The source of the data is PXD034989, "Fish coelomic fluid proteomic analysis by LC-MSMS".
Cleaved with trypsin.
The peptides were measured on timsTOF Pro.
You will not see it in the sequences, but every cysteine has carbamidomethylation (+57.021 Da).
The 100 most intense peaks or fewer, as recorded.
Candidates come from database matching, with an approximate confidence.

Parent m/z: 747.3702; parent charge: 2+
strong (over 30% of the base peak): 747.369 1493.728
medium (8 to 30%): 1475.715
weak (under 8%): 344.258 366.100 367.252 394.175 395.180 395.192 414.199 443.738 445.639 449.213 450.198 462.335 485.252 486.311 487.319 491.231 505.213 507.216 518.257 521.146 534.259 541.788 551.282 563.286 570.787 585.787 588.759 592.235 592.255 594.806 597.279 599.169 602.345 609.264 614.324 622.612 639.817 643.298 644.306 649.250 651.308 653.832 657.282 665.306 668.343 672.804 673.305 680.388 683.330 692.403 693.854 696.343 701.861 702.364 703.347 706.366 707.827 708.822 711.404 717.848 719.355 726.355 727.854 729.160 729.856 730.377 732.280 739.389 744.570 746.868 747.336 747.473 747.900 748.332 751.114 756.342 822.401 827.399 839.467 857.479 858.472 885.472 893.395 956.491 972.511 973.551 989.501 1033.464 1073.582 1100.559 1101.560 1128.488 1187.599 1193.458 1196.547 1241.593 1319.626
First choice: RPIFSHFSQSCK (confidence 90%)
Mods: only the fixed ones
Molecular formula: C66H100N20O18S
Precursor error: +0.9 ppm
Matched intensity: 73%
Bond coverage: 7 of 11
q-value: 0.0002
Residues whose order the peaks leave open: R1-I3, F4-S5, C11-K12
Peak labels:
p: 1493.728
p^2: 747.369
y11-18: 1319.626
b8: 972.511
y3: 394.175
b7: 885.472
y5: 609.264
b9-18^2: 541.788
b10-17^2: 585.787
a7: 857.479
y6: 756.342
b9: 1100.559
b10: 1187.599
y4-17: 505.213
y5-17: 592.235
b3: 367.252
b11-18^2: 665.306
y7: 893.395